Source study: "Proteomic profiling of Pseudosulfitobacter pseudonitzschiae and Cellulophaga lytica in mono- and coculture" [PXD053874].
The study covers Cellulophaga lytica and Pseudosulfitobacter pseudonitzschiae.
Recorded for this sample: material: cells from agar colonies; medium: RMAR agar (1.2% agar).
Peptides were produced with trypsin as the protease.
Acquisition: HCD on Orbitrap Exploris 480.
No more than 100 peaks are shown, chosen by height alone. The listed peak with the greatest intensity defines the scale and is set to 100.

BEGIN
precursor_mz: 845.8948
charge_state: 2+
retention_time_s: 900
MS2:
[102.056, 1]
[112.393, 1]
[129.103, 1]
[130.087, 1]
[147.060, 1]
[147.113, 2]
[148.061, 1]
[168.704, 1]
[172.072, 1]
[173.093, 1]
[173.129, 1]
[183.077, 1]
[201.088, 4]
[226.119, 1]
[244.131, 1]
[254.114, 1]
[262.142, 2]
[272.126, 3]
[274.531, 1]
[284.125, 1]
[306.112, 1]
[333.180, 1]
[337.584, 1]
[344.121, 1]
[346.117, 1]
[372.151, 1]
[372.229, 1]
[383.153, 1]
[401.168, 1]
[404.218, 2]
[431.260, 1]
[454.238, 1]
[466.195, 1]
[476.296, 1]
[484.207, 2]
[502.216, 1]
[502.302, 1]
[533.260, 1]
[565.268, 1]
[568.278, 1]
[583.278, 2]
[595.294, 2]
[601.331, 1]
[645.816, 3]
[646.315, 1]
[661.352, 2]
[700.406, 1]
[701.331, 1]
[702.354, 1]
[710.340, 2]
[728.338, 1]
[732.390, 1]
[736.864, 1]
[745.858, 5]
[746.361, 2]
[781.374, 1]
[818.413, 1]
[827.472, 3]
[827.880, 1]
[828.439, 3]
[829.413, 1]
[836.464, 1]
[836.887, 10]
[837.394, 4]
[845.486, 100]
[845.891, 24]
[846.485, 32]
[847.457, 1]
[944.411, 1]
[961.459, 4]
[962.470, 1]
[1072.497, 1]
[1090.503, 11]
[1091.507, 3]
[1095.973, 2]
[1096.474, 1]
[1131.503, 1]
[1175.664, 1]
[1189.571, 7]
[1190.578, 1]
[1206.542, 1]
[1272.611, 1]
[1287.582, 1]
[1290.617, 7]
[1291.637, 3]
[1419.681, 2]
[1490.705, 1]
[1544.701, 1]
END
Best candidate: EAAETVEDNAKEAADK
Probability: 99%
Runners-up: none
Calculated mass: 1689.7693 Da; Bond coverage: 14 of 15; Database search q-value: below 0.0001; Protein: Lipoprotein (Celly_1069, F0REU3); Position in protein: 30-45; Species: Cellulophaga lytica; Precursor neutral mass: 1689.775 Da
Peak annotations:
a1	102.056
y1-18	129.103
y1-17	130.087
y1	147.113
a2	173.093
b2-18	183.077
b2	201.088
a3	244.131
b3-18	254.114
y2	262.142
b3	272.126
y3	333.180
b4-18	383.153
b4	401.168
y4	404.218
b5-18	484.207
b5	502.216
y5	533.260
b6-18	583.278
y11^2	595.294
y12^2	645.816
y12^2 isotope	646.315
y6	661.352
y13-18^2	701.331
y13^2	710.340
y7	732.390
y14-18^2	736.864
y14^2	745.858
y14^2 isotope	746.361
y15^2	781.374
y8-18	828.439
y8-17	829.413
prec-18^2	836.887
prec-18^2 isotope	837.394
prec^2	845.891
y9	961.459
y9 isotope	962.470
y10-18	1072.497
y10	1090.503
y10 isotope	1091.507
y11	1189.571
y11 isotope	1190.578
y12-18	1272.611
b12	1287.582
y12	1290.617
y13	1419.681
y14	1490.705
b15	1544.701